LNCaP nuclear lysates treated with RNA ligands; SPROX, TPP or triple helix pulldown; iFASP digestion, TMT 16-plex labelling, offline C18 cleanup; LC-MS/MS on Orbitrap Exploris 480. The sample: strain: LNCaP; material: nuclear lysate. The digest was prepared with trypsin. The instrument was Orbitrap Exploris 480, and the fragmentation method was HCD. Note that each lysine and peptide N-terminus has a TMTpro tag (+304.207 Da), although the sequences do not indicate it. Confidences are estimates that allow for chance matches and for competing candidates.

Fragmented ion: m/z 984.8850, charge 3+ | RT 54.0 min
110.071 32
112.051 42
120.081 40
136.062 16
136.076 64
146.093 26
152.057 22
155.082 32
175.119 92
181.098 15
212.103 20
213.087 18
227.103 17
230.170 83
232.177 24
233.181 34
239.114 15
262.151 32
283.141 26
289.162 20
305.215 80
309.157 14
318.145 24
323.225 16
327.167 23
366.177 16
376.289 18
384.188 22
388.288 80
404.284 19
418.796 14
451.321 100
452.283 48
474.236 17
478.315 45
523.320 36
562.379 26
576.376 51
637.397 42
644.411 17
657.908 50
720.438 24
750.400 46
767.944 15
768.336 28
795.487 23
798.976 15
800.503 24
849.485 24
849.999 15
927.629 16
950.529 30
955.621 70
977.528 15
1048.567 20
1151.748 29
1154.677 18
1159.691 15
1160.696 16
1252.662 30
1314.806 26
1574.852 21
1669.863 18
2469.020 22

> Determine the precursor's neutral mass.
The neutral mass is 2951.633 Da, from (m/z − 1.00728) × 3.

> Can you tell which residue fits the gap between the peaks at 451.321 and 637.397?
Observed 186.076, residue mass 186.079, matched to tryptophan (W).

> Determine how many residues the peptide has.
It has 17 residues.

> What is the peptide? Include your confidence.
FAKPVYPGQTLQTEM[Oxidation]WK
Certainty: 99%
Lower-ranked matches: none found

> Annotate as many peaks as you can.
- imm F, 120.081
- imm Y, 136.076
- internal PGQ, 283.141
- whole tag, 305.215
- internal YPG, 318.145
- internal PGQT, 384.188
- y(1), 451.321
- b(1), 452.283
- b(3)^2+, 478.315
- b(2), 523.320
- b(5)^2+, 576.376
- y(2), 637.397
- b(6)^2+, 657.908
- y(3)-CH4SO, 720.438
- b(9)^2+, 798.976
- y(4)-CH4SO, 849.485
- a(3), 927.629
- y(5)-CH4SO, 950.529
- b(3), 955.621
- b(5), 1151.748
- b(6), 1314.806
- y(11)-CH4SO, 1574.852

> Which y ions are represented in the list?
y1 and y2.